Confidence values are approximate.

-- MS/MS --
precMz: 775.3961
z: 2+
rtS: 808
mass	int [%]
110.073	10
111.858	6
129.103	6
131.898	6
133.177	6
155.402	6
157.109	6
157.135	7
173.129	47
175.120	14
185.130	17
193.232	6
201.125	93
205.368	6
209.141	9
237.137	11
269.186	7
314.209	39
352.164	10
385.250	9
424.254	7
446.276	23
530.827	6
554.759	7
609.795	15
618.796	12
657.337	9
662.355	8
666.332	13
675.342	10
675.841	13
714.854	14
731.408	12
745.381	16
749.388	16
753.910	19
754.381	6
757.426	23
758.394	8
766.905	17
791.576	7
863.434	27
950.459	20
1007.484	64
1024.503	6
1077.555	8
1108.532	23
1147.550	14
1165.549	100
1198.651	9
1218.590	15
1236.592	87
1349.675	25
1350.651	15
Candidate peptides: {"TVIAGTGSNSTDASIR": 0.99}
Modified residues: none
Chemical formula: C62H108N20O26
Error: +2.1 ppm
Backbone bonds with an ion: 11 of 15
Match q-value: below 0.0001
Protein's organism: Acididesulfobacillus acetoxydans
Stretches of unproven order: T1-V2, T11-D12, A13-I15
Peaks accounted for: 175.120 [y1] | 446.276 [y4] | 662.355 [y6] | 749.388 [y7] | 863.434 [y8] | 950.459 [y9] | 1007.484 [y10] | 1108.532 [y11] | 1165.549 [y12] | 1236.592 [y13] | 618.796 [y13^2+] | 1349.675 [y14] | 675.342 [y14^2+] | 201.125 [b2] | 314.209 [b3] | 385.250 [b4] | 157.109 [y1-18] | 1147.550 [y12-18] | 1218.590 [y13-18] | 609.795 [y13-18^2+] | 666.332 [y14-18^2+] | 424.254 [b5-18] | 173.129 [a2] | 157.135 [IA-28 internal] | 185.130 [IA internal] | 675.841 [y14^2+ isotope]

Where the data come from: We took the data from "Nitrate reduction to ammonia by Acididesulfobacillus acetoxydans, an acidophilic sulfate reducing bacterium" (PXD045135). Organism(s): Acididesulfobacillus acetoxydans. Conditions of this sample: strain: DSM 29876; material: cells; medium: anoxic basal medium with glycerol and yeast extract; time: mid-exponential phase; treatment: nitrate as electron acceptor (20 mM nitrate). Peptides were generated by digestion with trypsin. MS/MS on Orbitrap Exploris 480, fragmentation by HCD.